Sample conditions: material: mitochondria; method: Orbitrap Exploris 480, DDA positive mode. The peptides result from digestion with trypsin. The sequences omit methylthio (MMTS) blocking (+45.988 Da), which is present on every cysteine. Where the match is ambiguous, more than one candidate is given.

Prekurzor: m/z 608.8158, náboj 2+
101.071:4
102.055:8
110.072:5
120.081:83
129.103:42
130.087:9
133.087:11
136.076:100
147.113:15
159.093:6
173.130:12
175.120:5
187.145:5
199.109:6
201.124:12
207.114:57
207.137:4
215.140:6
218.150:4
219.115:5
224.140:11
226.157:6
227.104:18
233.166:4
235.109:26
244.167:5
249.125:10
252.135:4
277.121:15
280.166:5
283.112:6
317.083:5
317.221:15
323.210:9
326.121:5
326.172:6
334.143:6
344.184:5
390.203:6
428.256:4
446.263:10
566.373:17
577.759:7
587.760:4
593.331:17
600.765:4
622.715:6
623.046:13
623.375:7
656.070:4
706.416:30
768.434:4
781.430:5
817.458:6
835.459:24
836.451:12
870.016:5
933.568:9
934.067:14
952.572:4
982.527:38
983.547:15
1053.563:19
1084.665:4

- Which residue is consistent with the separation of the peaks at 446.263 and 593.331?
  Spacing 147.068 -> phenylalanine (F), residue mass 147.068.

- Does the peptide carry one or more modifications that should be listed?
  None to report.

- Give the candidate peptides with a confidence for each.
  YAFELFEGLK - 0.99

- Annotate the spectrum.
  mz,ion
102.06,imm. E
120.08,imm. F
129.10,y1-H2O
130.09,y1-NH3
136.08,imm. Y
147.11,y1
207.11,a2
219.12,internal AF
235.11,b2
249.13,internal FE-CO
277.12,internal FE
317.22,y3
334.14,internal FEG
390.20,internal FEL
428.26,y4-H2O
446.26,y4
593.33,y5
706.42,y6
835.46,y7
982.53,y8
1053.56,y9

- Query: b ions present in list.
  b2.

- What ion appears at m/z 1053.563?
  mz=1053.563; ion=y9; description=the last 9 residues (AFELFEGLK), charge 1+